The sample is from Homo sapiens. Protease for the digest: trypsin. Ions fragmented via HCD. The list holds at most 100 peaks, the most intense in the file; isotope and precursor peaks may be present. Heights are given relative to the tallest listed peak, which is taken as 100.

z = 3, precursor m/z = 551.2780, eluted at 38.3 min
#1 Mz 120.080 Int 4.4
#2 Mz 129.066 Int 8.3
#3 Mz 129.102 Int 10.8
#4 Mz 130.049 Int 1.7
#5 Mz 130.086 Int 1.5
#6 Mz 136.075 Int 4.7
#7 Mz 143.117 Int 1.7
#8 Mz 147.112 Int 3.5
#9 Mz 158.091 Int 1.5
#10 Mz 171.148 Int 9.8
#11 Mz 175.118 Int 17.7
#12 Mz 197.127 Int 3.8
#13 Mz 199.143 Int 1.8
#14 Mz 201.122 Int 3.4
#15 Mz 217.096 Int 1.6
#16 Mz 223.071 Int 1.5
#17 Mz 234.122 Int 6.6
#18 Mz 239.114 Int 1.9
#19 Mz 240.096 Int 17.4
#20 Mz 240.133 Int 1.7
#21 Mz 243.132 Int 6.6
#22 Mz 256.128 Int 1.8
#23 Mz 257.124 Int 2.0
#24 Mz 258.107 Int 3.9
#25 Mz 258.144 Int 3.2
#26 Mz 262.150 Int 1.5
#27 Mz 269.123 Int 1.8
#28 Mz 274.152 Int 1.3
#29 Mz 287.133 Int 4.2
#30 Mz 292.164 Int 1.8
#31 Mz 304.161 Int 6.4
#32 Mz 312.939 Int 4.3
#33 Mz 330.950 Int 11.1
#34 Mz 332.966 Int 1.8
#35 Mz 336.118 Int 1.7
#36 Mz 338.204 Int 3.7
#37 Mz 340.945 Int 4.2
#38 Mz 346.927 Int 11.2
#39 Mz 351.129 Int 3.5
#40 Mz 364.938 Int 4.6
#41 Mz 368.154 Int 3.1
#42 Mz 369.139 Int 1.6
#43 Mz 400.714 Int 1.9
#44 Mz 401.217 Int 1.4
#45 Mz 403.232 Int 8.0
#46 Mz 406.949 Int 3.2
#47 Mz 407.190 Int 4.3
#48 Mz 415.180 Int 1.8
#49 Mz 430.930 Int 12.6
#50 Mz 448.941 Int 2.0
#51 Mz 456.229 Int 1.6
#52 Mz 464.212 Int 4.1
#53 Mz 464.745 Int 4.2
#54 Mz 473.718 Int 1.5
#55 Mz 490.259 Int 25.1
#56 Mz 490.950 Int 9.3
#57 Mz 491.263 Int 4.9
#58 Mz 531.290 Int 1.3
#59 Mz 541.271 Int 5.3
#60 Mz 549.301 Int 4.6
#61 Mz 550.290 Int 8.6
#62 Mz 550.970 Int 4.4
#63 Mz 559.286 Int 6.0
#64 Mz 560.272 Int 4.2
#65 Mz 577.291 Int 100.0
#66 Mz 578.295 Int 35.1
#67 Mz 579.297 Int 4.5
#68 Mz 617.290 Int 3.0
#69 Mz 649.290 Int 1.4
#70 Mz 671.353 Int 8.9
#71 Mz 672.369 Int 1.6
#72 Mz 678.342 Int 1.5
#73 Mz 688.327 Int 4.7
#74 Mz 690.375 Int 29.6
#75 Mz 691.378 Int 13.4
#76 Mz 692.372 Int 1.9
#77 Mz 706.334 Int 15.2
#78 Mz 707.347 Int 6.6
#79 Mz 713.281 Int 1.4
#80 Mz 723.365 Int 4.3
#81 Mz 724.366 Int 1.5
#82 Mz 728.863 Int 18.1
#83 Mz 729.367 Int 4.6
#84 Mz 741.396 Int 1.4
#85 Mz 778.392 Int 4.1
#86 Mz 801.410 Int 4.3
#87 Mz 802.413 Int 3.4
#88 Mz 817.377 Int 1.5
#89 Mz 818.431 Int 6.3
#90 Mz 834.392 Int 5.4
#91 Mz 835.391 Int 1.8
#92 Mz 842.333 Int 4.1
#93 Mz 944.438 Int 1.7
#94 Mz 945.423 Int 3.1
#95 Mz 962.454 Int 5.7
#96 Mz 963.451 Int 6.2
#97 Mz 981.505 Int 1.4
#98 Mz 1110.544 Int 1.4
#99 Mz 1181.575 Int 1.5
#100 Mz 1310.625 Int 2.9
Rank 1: KYDGLQ[+0.9840]QQLSSVER (confident)
Modifications: deamidation on Q6
Monoisotopic mass: 1650.8213 Da
Mass error: -5.5 ppm
Bond coverage: 11 of 13
Protein match: Testis-expressed protein 9 (TEX9, Q8N6V9)
Residues: 263-276
Ions assigned: 175.12 y1; 304.16 y2; 403.23 y3; 490.26 y4; 690.38 y6; 818.43 y7; 292.16 b2; 407.19 b3; 464.21 b4; 577.29 b5; 706.33 b6; 834.39 b7; 962.45 b8; 158.09 y1-NH3; 287.13 y2-NH3; 672.37 y6-H2O; 801.41 y7-NH3; 400.71 y7-H2O²⁺; 464.75 y8-H2O²⁺; 274.15 b2-H2O; 559.29 b5-H2O; 560.27 b5-NH3; 688.33 b6-H2O; 944.44 b8-H2O; 945.42 b8-NH3; 549.30 a5; 678.34 a6; 201.12 internal LS; 243.13 internal LQ[+0.9840]; 257.12 internal QQ; 258.11 internal Q[+0.9840]Q; 336.12 internal YDG; 415.18 internal DGLQ[+0.9840]; 136.08 imm(Y); 401.22 y7-H2O²⁺ 13C; 491.26 y4 13C; 578.30 b5 13C; 579.30 b5 13C2; 691.38 y6 13C; 802.41 y7-NH3 13C; 835.39 b7 13C; 963.45 b8 13C